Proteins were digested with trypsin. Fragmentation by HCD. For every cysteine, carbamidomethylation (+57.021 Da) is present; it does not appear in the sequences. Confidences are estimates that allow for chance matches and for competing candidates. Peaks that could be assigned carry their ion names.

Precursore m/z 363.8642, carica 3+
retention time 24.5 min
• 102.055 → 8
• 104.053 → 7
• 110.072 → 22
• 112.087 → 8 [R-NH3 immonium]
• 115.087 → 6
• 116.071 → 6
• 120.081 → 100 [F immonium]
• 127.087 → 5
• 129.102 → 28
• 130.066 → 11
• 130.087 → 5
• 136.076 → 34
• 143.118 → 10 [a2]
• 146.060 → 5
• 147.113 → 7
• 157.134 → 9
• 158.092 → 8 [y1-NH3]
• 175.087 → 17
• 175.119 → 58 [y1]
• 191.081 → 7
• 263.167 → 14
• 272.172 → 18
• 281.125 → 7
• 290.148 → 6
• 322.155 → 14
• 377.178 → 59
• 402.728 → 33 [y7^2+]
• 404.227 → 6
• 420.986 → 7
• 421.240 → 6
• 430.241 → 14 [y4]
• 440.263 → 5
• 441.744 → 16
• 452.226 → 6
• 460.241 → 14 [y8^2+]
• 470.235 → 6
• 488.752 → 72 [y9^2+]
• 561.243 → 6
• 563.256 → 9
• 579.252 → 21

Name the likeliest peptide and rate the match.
{"LGDAFRPASR": "99%"}

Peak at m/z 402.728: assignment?
m/z 402.728 corresponds to y7^2+, i.e. the last 7 residues (AFRPASR), charge 2+.